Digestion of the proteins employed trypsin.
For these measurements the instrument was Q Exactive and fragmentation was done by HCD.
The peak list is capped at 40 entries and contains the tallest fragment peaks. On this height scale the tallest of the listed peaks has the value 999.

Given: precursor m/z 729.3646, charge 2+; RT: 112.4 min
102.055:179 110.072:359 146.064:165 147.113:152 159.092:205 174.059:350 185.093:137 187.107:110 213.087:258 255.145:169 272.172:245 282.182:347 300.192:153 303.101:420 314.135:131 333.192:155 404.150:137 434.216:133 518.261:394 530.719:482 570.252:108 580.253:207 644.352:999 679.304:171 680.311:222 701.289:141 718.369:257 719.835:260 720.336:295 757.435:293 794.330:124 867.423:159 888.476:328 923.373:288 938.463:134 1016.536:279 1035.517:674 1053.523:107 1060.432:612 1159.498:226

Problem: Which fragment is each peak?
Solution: y2+ +PR = 272.172, y5+ +PFQ = 644.352, y6+ +I = 757.435, y7+ +M = 888.476, y8+ +Q = 1016.536, b2+ +PD = 213.087, b3+ +T = 314.135, b5+ +QQ = 570.252, b6+ +M = 701.289, y2-NH3+ = 255.145, a2+ = 185.093

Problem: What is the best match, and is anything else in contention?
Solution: PDTQQMIPFQPR
Conf.: secure
Competing matches: n/a

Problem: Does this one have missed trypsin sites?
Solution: No missed sites.